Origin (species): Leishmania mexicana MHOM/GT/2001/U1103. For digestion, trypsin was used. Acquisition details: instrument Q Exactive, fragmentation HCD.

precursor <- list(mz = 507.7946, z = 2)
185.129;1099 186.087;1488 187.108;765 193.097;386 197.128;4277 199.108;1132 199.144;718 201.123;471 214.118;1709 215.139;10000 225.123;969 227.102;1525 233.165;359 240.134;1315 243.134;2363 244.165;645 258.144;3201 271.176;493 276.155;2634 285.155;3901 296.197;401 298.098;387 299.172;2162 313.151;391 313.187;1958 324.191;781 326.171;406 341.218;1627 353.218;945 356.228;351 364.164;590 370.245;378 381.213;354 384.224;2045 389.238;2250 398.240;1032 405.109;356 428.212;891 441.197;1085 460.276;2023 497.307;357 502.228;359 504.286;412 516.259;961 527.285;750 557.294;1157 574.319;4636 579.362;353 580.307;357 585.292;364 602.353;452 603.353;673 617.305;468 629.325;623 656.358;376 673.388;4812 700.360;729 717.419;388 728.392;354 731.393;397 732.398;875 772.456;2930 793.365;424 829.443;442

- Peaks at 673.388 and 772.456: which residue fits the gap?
  They sit 99.068 apart, and that matches valine (V) (residue mass 99.068).

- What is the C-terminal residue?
  It is lysine (K).

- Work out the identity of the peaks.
  215.139 a2 | 673.388 y6 | 574.319 y5 | 285.155 internal-VNA | 258.144 y2-H2O | 772.456 y7 | 276.155 y2 | 243.134 b2 | 389.238 y3 | 299.172 internal-NAL | 384.224 internal-VVNA | 460.276 y4 | 313.187 internal-VVN | 214.118 internal-VN | 186.087 internal-NA | 557.294 y5-NH3 | 185.129 internal-AL | 398.240 internal-VNAL | 225.123 b2-H2O | 428.212 internal-NALE | 324.191 b3-H2O | 199.144 internal-VV | 656.358 y6-NH3

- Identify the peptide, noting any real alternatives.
  1) EIVVNALEK [secure]

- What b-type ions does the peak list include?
  b2.

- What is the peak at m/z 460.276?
  m/z 460.276 represents y4, namely the last 4 residues (ALEK), charge 1+.

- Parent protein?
  Dynein light chain (LMXM_16_0940, E9AQQ3), residues 44 to 52.

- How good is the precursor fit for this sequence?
  The deviation from the calculated m/z of 507.7951 is -1.0 ppm.